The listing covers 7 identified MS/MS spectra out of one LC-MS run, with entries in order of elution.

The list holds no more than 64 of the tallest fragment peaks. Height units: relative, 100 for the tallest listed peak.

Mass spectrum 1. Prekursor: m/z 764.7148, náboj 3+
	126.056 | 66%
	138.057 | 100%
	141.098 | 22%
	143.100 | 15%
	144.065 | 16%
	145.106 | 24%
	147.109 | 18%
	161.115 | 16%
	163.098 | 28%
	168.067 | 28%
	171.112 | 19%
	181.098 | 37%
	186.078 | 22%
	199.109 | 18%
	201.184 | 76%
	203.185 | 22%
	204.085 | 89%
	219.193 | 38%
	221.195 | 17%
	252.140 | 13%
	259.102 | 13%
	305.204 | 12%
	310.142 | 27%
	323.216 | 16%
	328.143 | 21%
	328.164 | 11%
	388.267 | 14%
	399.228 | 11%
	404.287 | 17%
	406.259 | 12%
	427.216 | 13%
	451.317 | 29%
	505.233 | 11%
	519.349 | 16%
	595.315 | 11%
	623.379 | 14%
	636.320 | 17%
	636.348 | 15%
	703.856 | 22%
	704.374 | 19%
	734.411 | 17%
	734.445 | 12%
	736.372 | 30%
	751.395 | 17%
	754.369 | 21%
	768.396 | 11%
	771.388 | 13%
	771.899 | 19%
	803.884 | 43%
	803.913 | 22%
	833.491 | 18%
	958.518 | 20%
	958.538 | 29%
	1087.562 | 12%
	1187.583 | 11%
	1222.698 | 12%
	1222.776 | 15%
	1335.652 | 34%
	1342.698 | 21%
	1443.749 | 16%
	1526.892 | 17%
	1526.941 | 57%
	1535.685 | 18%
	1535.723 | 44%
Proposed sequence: [iTRAQ8plex]-VDRPADETM[Oxidation]AEAPTEVIGA - 0.90
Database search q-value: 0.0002
Interpreted peaks: 1535.72: b11; 803.88: b12++; 1335.65: b9; 703.86: b10++; 958.52: b6; 404.29: b1; 1087.56: b7; 1187.58: y12-H2O

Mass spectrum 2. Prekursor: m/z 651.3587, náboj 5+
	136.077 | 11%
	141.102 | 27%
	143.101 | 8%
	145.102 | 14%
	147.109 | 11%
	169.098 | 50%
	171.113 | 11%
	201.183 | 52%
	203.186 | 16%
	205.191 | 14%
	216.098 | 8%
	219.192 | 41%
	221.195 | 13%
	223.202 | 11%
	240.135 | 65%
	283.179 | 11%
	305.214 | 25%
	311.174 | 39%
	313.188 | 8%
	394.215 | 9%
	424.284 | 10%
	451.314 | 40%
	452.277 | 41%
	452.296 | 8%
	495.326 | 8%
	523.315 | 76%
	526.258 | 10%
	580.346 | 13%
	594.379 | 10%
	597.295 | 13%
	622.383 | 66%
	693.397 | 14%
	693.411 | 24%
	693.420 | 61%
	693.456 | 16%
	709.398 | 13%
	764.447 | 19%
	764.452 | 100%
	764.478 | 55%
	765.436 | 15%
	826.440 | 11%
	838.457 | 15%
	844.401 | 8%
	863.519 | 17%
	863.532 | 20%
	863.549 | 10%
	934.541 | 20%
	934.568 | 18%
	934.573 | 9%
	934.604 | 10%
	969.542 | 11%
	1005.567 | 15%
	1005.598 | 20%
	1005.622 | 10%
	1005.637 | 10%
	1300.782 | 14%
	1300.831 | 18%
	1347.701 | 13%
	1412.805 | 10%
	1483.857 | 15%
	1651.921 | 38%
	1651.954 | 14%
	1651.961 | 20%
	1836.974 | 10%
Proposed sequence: [iTRAQ8plex]-FAVAAVAAPAAATGGAPAAAAK[iTRAQ8plex]EEEK[iTRAQ8plex] - 0.99
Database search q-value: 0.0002 | Protein: 60S acidic ribosomal protein P0 (Ahy_B06g085769, A0A444YVI6) | Protein's organism: Arachis hypogaea
Interpreted peaks: 764.45: b5; 523.32: b2; 622.38: b3; 240.14: int. AAP; 693.42: b4; 452.28: b1; 451.31: y1; 305.21: cleaved tag; 1005.60: b8; 863.53: b6; 934.54: y25+++; 934.57: b7; 1483.86: y8; 838.46: y4; 1651.95: y10; 709.40: y3; 580.35: y2; 969.54: y14++; 594.38: a3; 1412.81: y7; 424.28: a1; 216.10: int. TGG; 495.33: a2

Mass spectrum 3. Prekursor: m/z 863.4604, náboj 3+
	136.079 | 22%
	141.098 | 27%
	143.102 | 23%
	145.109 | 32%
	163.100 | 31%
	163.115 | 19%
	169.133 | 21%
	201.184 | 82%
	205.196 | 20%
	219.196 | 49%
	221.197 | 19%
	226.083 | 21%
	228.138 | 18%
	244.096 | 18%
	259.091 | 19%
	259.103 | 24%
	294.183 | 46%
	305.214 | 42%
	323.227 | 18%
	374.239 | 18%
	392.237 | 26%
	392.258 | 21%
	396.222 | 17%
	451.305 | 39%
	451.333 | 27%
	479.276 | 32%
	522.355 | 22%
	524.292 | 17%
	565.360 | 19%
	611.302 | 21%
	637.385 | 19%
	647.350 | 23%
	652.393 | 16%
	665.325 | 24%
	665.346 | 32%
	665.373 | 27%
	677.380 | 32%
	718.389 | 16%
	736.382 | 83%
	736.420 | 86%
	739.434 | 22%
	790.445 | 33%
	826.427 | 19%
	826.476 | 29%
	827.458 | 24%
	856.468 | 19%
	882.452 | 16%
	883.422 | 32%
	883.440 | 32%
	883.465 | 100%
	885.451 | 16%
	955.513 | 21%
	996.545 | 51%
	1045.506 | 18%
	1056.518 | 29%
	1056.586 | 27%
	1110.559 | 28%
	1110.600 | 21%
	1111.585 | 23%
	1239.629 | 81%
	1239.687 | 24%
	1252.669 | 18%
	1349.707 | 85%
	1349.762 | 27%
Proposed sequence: [iTRAQ8plex]-SSWAFLNEPPVTESSSNK[iTRAQ8plex] - 0.99
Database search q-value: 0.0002 | Protein: Uncharacterized protein (Ahy_B06g086129, A0A444YWT5) | Protein's organism: Arachis hypogaea
Interpreted peaks: 883.47: b5; 1349.71: y10; 736.38: b4; 1239.63: b8; 996.55: b6; 294.18: int. PPV; 305.21: cleaved tag; 665.35: b3; 479.28: b2; 392.24: b1; 647.35: b3-H2O; 739.43: y4; 1110.60: b7; 955.51: y6; 611.30: int. PPVTES; 565.36: y2; 1252.67: y9; 652.39: y3; 718.39: b4-H2O

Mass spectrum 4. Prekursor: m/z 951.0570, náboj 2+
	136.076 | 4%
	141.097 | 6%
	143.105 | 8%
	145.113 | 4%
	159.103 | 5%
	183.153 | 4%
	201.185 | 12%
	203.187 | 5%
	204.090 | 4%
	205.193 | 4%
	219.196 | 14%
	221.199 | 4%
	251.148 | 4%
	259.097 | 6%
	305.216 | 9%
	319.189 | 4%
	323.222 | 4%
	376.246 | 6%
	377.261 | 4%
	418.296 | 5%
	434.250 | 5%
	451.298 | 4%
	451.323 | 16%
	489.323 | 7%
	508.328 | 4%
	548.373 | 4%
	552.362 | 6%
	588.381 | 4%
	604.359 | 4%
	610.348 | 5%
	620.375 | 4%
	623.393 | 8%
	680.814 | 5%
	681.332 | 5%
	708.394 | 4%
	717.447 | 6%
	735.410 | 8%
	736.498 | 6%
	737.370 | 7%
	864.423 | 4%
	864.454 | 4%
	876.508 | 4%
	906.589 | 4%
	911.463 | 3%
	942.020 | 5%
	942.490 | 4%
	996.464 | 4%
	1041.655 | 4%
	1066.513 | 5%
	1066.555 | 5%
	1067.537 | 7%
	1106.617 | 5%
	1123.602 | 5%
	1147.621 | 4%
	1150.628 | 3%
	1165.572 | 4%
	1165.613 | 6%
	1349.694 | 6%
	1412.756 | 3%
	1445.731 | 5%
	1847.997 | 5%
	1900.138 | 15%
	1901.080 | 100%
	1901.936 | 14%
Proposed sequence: [iTRAQ8plex]-ALMDEMAVIATK[iTRAQ8plex] - 0.99
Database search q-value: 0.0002
Interpreted peaks: 451.32: y1; 735.41: b4; 623.39: y3; 736.50: y4; 552.36: y2; 376.25: b1; 1349.69: b10; 1066.51: b7; 942.02: parent-H2O++; 864.45: b5; 1165.57: b8; 620.38: b3; 906.59: y6; 1412.76: y10

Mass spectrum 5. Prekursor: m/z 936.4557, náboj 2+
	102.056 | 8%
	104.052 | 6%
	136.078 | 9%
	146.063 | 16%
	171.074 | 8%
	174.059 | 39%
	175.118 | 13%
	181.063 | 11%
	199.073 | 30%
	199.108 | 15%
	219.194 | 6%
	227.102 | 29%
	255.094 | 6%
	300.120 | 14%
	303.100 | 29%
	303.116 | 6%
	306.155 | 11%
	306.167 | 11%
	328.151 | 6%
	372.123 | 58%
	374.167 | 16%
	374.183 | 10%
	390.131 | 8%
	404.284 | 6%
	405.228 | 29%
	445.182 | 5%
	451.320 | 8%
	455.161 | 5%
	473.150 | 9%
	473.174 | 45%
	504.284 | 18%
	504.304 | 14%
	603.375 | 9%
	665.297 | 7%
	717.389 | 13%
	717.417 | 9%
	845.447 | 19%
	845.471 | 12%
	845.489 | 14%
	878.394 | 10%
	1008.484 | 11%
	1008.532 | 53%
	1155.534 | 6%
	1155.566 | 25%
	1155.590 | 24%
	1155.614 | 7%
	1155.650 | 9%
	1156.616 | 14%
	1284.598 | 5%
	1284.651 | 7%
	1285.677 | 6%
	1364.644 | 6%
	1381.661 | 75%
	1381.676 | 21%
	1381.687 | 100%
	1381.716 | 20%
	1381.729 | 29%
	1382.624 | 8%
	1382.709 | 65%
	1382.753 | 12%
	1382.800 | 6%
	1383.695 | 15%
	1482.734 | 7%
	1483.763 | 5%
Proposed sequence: [Acetyl]-MESTPEFYQNVVVMR - 0.99
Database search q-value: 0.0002
Interpreted peaks: 1381.69: y11; 372.12: b3-H2O; 1008.53: y8; 473.17: b4-H2O; 174.06: b1; 405.23: y3; 303.10: b2; 227.10: int. PE; 1155.59: y9; 146.06: a1; 199.11: int. TP; 504.30: y4; 175.12: y1; 845.47: y7; 306.16: y2; 717.42: y6; 603.38: y5; 136.08: Imm-Y; 102.06: Imm-E; 390.13: b3; 665.30: int. PEFYQ; 1482.73: y12; 1284.65: y10; 104.05: Imm-M; 1364.64: y11-NH3; 328.15: int. TPE

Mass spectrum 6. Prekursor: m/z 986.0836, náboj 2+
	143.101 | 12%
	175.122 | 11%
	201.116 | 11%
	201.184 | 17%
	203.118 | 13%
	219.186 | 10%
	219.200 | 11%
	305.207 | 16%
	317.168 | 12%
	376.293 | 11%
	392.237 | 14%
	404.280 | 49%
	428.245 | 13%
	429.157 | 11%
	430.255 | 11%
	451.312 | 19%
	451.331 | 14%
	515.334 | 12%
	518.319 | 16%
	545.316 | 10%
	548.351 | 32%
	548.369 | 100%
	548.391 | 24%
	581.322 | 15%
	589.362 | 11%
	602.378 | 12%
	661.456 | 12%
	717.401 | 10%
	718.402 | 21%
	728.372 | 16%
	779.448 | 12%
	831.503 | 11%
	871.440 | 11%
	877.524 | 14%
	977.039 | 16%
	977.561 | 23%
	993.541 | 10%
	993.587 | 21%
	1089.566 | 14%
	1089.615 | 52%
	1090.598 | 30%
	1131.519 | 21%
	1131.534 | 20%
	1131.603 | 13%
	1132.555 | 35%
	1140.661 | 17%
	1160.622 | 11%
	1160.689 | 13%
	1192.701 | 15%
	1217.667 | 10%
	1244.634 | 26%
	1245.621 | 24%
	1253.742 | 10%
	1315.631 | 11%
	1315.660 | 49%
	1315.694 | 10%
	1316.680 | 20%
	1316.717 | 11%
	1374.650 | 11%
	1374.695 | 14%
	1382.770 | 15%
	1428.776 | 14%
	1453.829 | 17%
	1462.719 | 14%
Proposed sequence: [iTRAQ8plex]-VNAELFTLTYGAIVR - 0.99
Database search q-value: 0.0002 | Protein: Trafficking protein particle complex subunit (Ahy_A03g014999, A0A445DZC1) | Protein's organism: Arachis hypogaea
Interpreted peaks: 404.28: b1; 977.56: parent-NH3++; 718.40: b4; 993.59: y9; 1453.83: y13; 1140.66: y10; 518.32: b2; 1382.77: y12; 1192.70: b8; 515.33: y5; 779.45: y7; 589.36: b3; 175.12: y1; 376.29: a1; 831.50: b5; 1253.74: y11

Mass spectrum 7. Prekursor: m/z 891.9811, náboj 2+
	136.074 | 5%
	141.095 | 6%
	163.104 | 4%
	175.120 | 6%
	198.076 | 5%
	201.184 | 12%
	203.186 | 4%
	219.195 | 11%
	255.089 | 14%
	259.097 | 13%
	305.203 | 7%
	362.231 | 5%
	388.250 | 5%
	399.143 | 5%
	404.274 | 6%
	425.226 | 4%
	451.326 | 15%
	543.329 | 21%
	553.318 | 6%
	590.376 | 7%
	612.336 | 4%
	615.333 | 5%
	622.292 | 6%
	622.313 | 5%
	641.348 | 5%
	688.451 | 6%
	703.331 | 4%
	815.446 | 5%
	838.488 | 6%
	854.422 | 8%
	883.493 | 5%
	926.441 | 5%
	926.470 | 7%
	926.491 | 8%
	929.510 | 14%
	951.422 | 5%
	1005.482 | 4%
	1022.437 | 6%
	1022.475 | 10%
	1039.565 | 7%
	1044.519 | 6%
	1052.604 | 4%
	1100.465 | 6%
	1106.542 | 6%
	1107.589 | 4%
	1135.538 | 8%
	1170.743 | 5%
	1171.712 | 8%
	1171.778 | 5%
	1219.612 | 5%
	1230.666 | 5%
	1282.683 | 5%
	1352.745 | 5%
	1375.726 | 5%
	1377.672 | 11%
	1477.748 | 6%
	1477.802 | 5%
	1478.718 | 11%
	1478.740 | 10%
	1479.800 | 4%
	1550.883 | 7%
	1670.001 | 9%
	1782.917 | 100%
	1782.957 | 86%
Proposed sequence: [iTRAQ8plex]-TFWDALSDAISPR - 0.90
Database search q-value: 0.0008
Interpreted peaks: 1782.92: parent; 543.33: y5; 929.51: y9; 1377.67: y12; 854.42: b4; 1044.52: y10; 175.12: y1; 553.32: b2; 1107.59: b7-H2O

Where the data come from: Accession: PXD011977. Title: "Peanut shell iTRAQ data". The material is from Arachis hypogaea. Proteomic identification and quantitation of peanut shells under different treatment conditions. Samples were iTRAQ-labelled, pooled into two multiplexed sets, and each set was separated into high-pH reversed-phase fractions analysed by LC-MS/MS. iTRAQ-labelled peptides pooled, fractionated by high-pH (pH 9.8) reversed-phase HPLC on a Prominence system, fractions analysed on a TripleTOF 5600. Experimental condition: run type: fraction series; material: shell; extract: high-pH reversed-phase peptide fraction; itraq channels: mixed treatment conditions. Proteins were proteolysed with trypsin. Spectra from TripleTOF 5600.